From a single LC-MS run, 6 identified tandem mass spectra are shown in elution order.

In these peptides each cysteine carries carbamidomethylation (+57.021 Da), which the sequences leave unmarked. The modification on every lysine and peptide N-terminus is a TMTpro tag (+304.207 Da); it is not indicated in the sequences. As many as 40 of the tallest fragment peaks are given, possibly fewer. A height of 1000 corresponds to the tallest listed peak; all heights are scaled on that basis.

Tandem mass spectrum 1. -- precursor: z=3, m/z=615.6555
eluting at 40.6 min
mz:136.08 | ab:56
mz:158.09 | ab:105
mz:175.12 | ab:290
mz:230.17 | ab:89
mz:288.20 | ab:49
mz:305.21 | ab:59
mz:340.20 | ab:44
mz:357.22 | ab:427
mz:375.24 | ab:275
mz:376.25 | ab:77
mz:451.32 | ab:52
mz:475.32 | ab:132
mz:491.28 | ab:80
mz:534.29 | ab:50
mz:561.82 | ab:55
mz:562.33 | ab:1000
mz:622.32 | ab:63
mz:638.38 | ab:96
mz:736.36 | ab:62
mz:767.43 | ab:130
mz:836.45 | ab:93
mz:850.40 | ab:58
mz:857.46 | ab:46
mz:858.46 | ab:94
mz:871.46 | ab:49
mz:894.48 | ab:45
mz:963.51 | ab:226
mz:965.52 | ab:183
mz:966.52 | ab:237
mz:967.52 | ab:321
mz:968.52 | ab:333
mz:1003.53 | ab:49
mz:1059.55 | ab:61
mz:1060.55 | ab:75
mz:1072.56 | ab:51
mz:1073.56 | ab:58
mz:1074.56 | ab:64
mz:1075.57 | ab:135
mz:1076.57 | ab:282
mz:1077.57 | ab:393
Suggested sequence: DAMNNLGGDSNK via the M+1 peak, probable
Chemical formula: C63[13C]14H128N18[15N]4O27S
Bond coverage: 6 of 11
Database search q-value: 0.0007
Order taken from the database: D1-A2, L6-G8, D9-N11
Fragment annotation:
mz:136.08 | ab:56 | annotation:?
mz:158.09 | ab:105 | annotation:?
mz:175.12 | ab:290 | annotation:?
mz:230.17 | ab:89 | annotation:?
mz:288.20 | ab:49 | annotation:?
mz:305.21 | ab:59 | annotation:intact tag
mz:340.20 | ab:44 | annotation:?
mz:357.22 | ab:427 | annotation:?
mz:375.24 | ab:275 | annotation:?
mz:376.25 | ab:77 | annotation:?
mz:451.32 | ab:52 | annotation:y1+
mz:475.32 | ab:132 | annotation:?
mz:491.28 | ab:80 | annotation:b2+
mz:534.29 | ab:50 | annotation:?
mz:561.82 | ab:55 | annotation:?
mz:562.33 | ab:1000 | annotation:?
mz:622.32 | ab:63 | annotation:b3+
mz:638.38 | ab:96 | annotation:?
mz:736.36 | ab:62 | annotation:b4+
mz:767.43 | ab:130 | annotation:y4+
mz:836.45 | ab:93 | annotation:?
mz:850.40 | ab:58 | annotation:b5+
mz:857.46 | ab:46 | annotation:?
mz:858.46 | ab:94 | annotation:?
mz:871.46 | ab:49 | annotation:?
mz:894.48 | ab:45 | annotation:?
mz:963.51 | ab:226 | annotation:?
mz:965.52 | ab:183 | annotation:?
mz:966.52 | ab:237 | annotation:?
mz:967.52 | ab:321 | annotation:?
mz:968.52 | ab:333 | annotation:?
mz:1003.53 | ab:49 | annotation:?
mz:1059.55 | ab:61 | annotation:?
mz:1060.55 | ab:75 | annotation:?
mz:1072.56 | ab:51 | annotation:?
mz:1073.56 | ab:58 | annotation:?
mz:1074.56 | ab:64 | annotation:?
mz:1075.57 | ab:135 | annotation:?
mz:1076.57 | ab:282 | annotation:?
mz:1077.57 | ab:393 | annotation:?

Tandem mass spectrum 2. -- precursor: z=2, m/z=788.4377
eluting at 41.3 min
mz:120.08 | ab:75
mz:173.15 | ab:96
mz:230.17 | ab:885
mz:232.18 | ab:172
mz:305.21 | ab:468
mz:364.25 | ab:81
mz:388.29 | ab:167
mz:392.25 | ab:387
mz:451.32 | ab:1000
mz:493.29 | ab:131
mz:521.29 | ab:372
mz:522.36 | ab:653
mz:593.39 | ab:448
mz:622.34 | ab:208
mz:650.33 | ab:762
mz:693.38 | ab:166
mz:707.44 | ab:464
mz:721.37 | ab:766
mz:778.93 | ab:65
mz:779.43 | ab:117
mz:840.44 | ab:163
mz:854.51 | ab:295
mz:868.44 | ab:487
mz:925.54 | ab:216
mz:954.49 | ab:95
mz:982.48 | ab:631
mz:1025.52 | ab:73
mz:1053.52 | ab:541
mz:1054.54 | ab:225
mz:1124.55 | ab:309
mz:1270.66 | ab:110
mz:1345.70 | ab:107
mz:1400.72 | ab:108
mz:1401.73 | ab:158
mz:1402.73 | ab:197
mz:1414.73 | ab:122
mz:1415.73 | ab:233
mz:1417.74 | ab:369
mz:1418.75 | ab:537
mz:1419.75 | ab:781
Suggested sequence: SEEAFNAAK via the M+1 peak, confident
Chemical formula: C57[13C]14H113N13[15N]4O22
Bond coverage: 8 of 8
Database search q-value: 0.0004
Order taken from the database: none
Fragment annotation:
mz:120.08 | ab:75 | annotation:immonium F
mz:173.15 | ab:96 | annotation:?
mz:230.17 | ab:885 | annotation:?
mz:232.18 | ab:172 | annotation:?
mz:305.21 | ab:468 | annotation:intact tag
mz:364.25 | ab:81 | annotation:a1+
mz:388.29 | ab:167 | annotation:?
mz:392.25 | ab:387 | annotation:b1+
mz:451.32 | ab:1000 | annotation:y1+
mz:493.29 | ab:131 | annotation:a2+
mz:521.29 | ab:372 | annotation:b2+
mz:522.36 | ab:653 | annotation:y2+
mz:593.39 | ab:448 | annotation:y3+
mz:622.34 | ab:208 | annotation:a3+
mz:650.33 | ab:762 | annotation:b3+
mz:693.38 | ab:166 | annotation:a4+
mz:707.44 | ab:464 | annotation:y4+
mz:721.37 | ab:766 | annotation:b4+
mz:778.93 | ab:65 | annotation:prec-H2O++
mz:779.43 | ab:117 | annotation:prec-NH3++
mz:840.44 | ab:163 | annotation:a5+
mz:854.51 | ab:295 | annotation:y5+
mz:868.44 | ab:487 | annotation:b5+
mz:925.54 | ab:216 | annotation:y6+
mz:954.49 | ab:95 | annotation:a6+
mz:982.48 | ab:631 | annotation:b6+
mz:1025.52 | ab:73 | annotation:a7+
mz:1053.52 | ab:541 | annotation:b7+
mz:1054.54 | ab:225 | annotation:?
mz:1124.55 | ab:309 | annotation:b8+
mz:1270.66 | ab:110 | annotation:?
mz:1345.70 | ab:107 | annotation:?
mz:1400.72 | ab:108 | annotation:?
mz:1401.73 | ab:158 | annotation:?
mz:1402.73 | ab:197 | annotation:?
mz:1414.73 | ab:122 | annotation:?
mz:1415.73 | ab:233 | annotation:?
mz:1417.74 | ab:369 | annotation:?
mz:1418.75 | ab:537 | annotation:?
mz:1419.75 | ab:781 | annotation:?

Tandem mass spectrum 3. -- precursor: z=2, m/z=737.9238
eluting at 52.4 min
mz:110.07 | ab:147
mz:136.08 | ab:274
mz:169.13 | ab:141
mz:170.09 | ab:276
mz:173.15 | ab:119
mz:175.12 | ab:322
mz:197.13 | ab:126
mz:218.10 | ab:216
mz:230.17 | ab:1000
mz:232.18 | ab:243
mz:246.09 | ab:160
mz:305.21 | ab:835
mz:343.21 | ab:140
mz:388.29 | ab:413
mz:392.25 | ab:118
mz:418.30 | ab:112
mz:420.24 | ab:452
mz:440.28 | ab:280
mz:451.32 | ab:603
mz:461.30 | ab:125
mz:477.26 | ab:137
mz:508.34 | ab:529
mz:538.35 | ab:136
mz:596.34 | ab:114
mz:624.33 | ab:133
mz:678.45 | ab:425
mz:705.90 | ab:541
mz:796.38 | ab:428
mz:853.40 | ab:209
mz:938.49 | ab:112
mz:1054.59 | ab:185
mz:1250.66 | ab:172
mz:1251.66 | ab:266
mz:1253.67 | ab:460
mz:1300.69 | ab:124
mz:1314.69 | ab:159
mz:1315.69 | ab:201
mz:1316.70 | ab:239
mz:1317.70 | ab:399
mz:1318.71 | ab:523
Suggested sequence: DGFGDGIGK via the M+1 peak, probable
Chemical formula: C53[13C]14H106N12[15N]4O20
Bond coverage: 7 of 8
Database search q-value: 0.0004
Order taken from the database: G4-D5
Fragment annotation:
mz:110.07 | ab:147 | annotation:?
mz:136.08 | ab:274 | annotation:?
mz:169.13 | ab:141 | annotation:?
mz:170.09 | ab:276 | annotation:?
mz:173.15 | ab:119 | annotation:?
mz:175.12 | ab:322 | annotation:?
mz:197.13 | ab:126 | annotation:?
mz:218.10 | ab:216 | annotation:?
mz:230.17 | ab:1000 | annotation:?
mz:232.18 | ab:243 | annotation:?
mz:246.09 | ab:160 | annotation:?
mz:305.21 | ab:835 | annotation:intact tag
mz:343.21 | ab:140 | annotation:?
mz:388.29 | ab:413 | annotation:?
mz:392.25 | ab:118 | annotation:a1+
mz:418.30 | ab:112 | annotation:?
mz:420.24 | ab:452 | annotation:b1+
mz:440.28 | ab:280 | annotation:?
mz:451.32 | ab:603 | annotation:y1+
mz:461.30 | ab:125 | annotation:?
mz:477.26 | ab:137 | annotation:b2+
mz:508.34 | ab:529 | annotation:y2+
mz:538.35 | ab:136 | annotation:?
mz:596.34 | ab:114 | annotation:a3+
mz:624.33 | ab:133 | annotation:b3+
mz:678.45 | ab:425 | annotation:y4+
mz:705.90 | ab:541 | annotation:?
mz:796.38 | ab:428 | annotation:b5+
mz:853.40 | ab:209 | annotation:b6+
mz:938.49 | ab:112 | annotation:?
mz:1054.59 | ab:185 | annotation:y8+
mz:1250.66 | ab:172 | annotation:?
mz:1251.66 | ab:266 | annotation:?
mz:1253.67 | ab:460 | annotation:?
mz:1300.69 | ab:124 | annotation:?
mz:1314.69 | ab:159 | annotation:?
mz:1315.69 | ab:201 | annotation:?
mz:1316.70 | ab:239 | annotation:?
mz:1317.70 | ab:399 | annotation:?
mz:1318.71 | ab:523 | annotation:?

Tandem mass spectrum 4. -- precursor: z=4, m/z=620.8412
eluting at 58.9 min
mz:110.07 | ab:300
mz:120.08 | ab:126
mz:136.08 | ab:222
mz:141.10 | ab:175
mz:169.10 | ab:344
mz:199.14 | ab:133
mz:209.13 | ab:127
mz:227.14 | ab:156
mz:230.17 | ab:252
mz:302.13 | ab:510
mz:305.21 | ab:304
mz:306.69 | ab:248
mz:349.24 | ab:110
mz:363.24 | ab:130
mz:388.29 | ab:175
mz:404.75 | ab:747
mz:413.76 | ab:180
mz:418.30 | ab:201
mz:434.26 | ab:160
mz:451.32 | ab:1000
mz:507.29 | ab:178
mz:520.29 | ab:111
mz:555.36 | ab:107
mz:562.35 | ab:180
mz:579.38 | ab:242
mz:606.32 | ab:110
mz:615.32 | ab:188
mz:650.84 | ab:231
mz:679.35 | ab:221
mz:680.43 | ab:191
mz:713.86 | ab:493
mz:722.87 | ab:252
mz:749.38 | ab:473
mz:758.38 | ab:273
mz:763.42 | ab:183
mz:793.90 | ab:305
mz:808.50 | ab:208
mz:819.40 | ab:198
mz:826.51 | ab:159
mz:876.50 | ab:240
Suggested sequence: SLEELHSEAGSAAAAATQK via the M+1 peak, confident
Chemical formula: C93[13C]14H177N25[15N]4O37
Bond coverage: 12 of 18
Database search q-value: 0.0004
Order taken from the database: S1-E4, S7-E8
Fragment annotation:
mz:110.07 | ab:300 | annotation:immonium H
mz:120.08 | ab:126 | annotation:?
mz:136.08 | ab:222 | annotation:?
mz:141.10 | ab:175 | annotation:?
mz:169.10 | ab:344 | annotation:?
mz:199.14 | ab:133 | annotation:?
mz:209.13 | ab:127 | annotation:?
mz:227.14 | ab:156 | annotation:?
mz:230.17 | ab:252 | annotation:?
mz:302.13 | ab:510 | annotation:?
mz:305.21 | ab:304 | annotation:intact tag
mz:306.69 | ab:248 | annotation:?
mz:349.24 | ab:110 | annotation:?
mz:363.24 | ab:130 | annotation:?
mz:388.29 | ab:175 | annotation:?
mz:404.75 | ab:747 | annotation:?
mz:413.76 | ab:180 | annotation:?
mz:418.30 | ab:201 | annotation:?
mz:434.26 | ab:160 | annotation:?
mz:451.32 | ab:1000 | annotation:y1+
mz:507.29 | ab:178 | annotation:b6++
mz:520.29 | ab:111 | annotation:?
mz:555.36 | ab:107 | annotation:?
mz:562.35 | ab:180 | annotation:y2-NH3+
mz:579.38 | ab:242 | annotation:y2+
mz:606.32 | ab:110 | annotation:b8-H2O++
mz:615.32 | ab:188 | annotation:b8++
mz:650.84 | ab:231 | annotation:b9++
mz:679.35 | ab:221 | annotation:b10++
mz:680.43 | ab:191 | annotation:y3+
mz:713.86 | ab:493 | annotation:b11-H2O++
mz:722.87 | ab:252 | annotation:b11++
mz:749.38 | ab:473 | annotation:b12-H2O++
mz:758.38 | ab:273 | annotation:b12++
mz:763.42 | ab:183 | annotation:b4+
mz:793.90 | ab:305 | annotation:b13++
mz:808.50 | ab:208 | annotation:?
mz:819.40 | ab:198 | annotation:?
mz:826.51 | ab:159 | annotation:?
mz:876.50 | ab:240 | annotation:b5+

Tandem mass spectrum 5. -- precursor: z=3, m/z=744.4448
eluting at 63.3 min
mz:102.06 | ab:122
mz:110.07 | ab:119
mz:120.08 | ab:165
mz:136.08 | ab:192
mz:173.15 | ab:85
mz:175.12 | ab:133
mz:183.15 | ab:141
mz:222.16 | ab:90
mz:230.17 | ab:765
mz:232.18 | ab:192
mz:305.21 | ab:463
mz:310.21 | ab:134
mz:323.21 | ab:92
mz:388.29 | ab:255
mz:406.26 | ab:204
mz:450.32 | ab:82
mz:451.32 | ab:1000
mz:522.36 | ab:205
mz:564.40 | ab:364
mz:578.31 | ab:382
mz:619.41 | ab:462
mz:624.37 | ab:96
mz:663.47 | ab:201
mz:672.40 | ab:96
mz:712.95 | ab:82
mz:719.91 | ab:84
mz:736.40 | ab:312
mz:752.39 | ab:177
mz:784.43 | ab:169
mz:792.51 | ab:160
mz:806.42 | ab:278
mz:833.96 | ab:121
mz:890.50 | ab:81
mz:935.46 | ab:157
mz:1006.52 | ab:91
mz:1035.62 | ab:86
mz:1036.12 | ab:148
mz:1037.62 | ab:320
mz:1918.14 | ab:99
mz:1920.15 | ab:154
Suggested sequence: TGDLDEAKEVLK via the M+1 peak, confident
Chemical formula: C80[13C]21H171N17[15N]6O31
Bond coverage: 8 of 11
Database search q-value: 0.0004
Order taken from the database: G2-D3, L4-D5, A7-K8
Fragment annotation:
mz:102.06 | ab:122 | annotation:immonium E
mz:110.07 | ab:119 | annotation:?
mz:120.08 | ab:165 | annotation:?
mz:136.08 | ab:192 | annotation:?
mz:173.15 | ab:85 | annotation:?
mz:175.12 | ab:133 | annotation:?
mz:183.15 | ab:141 | annotation:?
mz:222.16 | ab:90 | annotation:?
mz:230.17 | ab:765 | annotation:?
mz:232.18 | ab:192 | annotation:?
mz:305.21 | ab:463 | annotation:intact tag
mz:310.21 | ab:134 | annotation:?
mz:323.21 | ab:92 | annotation:?
mz:388.29 | ab:255 | annotation:?
mz:406.26 | ab:204 | annotation:b1+
mz:450.32 | ab:82 | annotation:?
mz:451.32 | ab:1000 | annotation:y1+
mz:522.36 | ab:205 | annotation:?
mz:564.40 | ab:364 | annotation:y2+
mz:578.31 | ab:382 | annotation:b3+
mz:619.41 | ab:462 | annotation:?
mz:624.37 | ab:96 | annotation:?
mz:663.47 | ab:201 | annotation:y3+
mz:672.40 | ab:96 | annotation:?
mz:712.95 | ab:82 | annotation:y7++
mz:719.91 | ab:84 | annotation:b8++
mz:736.40 | ab:312 | annotation:?
mz:752.39 | ab:177 | annotation:?
mz:784.43 | ab:169 | annotation:b9++
mz:792.51 | ab:160 | annotation:y4+
mz:806.42 | ab:278 | annotation:b5+
mz:833.96 | ab:121 | annotation:b10++
mz:890.50 | ab:81 | annotation:b11++
mz:935.46 | ab:157 | annotation:b6+
mz:1006.52 | ab:91 | annotation:?
mz:1035.62 | ab:86 | annotation:?
mz:1036.12 | ab:148 | annotation:?
mz:1037.62 | ab:320 | annotation:?
mz:1918.14 | ab:99 | annotation:?
mz:1920.15 | ab:154 | annotation:?

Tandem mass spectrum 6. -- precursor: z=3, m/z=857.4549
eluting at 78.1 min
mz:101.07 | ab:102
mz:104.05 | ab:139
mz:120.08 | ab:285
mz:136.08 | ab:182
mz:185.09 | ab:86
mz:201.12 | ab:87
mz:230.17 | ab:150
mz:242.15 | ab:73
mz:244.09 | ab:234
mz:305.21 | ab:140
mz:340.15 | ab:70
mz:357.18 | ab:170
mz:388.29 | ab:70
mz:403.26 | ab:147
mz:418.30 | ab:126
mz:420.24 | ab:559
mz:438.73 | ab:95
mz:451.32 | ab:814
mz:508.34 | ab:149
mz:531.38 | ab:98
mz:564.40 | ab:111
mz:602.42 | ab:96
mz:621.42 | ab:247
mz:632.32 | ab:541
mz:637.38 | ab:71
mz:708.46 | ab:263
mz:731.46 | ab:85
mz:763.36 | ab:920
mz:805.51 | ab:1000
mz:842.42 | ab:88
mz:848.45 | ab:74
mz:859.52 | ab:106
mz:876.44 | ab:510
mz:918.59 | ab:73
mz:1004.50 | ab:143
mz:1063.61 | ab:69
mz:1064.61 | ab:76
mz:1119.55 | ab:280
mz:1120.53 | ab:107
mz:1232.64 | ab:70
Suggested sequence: ILAEQFGIEEYGFEEGK via the M+3 peak, confident
Chemical formula: C106[13C]14H181N21[15N]4O36
Bond coverage: 9 of 16
Order taken from the database: F6-G7, I8-E14
Fragment annotation:
mz:101.07 | ab:102 | annotation:immonium Q
mz:104.05 | ab:139 | annotation:?
mz:120.08 | ab:285 | annotation:immonium F
mz:136.08 | ab:182 | annotation:immonium Y
mz:185.09 | ab:86 | annotation:?
mz:201.12 | ab:87 | annotation:?
mz:230.17 | ab:150 | annotation:?
mz:242.15 | ab:73 | annotation:?
mz:244.09 | ab:234 | annotation:?
mz:305.21 | ab:140 | annotation:intact tag
mz:340.15 | ab:70 | annotation:?
mz:357.18 | ab:170 | annotation:?
mz:388.29 | ab:70 | annotation:?
mz:403.26 | ab:147 | annotation:?
mz:418.30 | ab:126 | annotation:b1+
mz:420.24 | ab:559 | annotation:?
mz:438.73 | ab:95 | annotation:?
mz:451.32 | ab:814 | annotation:y1+
mz:508.34 | ab:149 | annotation:y2+
mz:531.38 | ab:98 | annotation:b2+
mz:564.40 | ab:111 | annotation:?
mz:602.42 | ab:96 | annotation:b3+
mz:621.42 | ab:247 | annotation:?
mz:632.32 | ab:541 | annotation:?
mz:637.38 | ab:71 | annotation:y3+
mz:708.46 | ab:263 | annotation:?
mz:731.46 | ab:85 | annotation:b4+
mz:763.36 | ab:920 | annotation:?
mz:805.51 | ab:1000 | annotation:?
mz:842.42 | ab:88 | annotation:?
mz:848.45 | ab:74 | annotation:?
mz:859.52 | ab:106 | annotation:b5+
mz:876.44 | ab:510 | annotation:?
mz:918.59 | ab:73 | annotation:?
mz:1004.50 | ab:143 | annotation:?
mz:1063.61 | ab:69 | annotation:b7+
mz:1064.61 | ab:76 | annotation:b7+ isotope
mz:1119.55 | ab:280 | annotation:?
mz:1120.53 | ab:107 | annotation:?
mz:1232.64 | ab:70 | annotation:?

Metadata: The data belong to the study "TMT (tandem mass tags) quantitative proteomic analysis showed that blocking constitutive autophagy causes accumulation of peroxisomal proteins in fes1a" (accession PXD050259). organism=Arabidopsis thaliana. Nine-day-old seedlings were lysed in SDT buffer, digested with trypsin by FASP, and 100 µg peptides per sample were TMT-labelled. The pooled peptides were fractionated and analysed by LC-MS/MS on a Q Exactive HF. Experimental condition: material: seedlings; medium: MS solid medium. enzyme=trypsin. Instrument used: Q Exactive HF. Fragmentation used: HCD.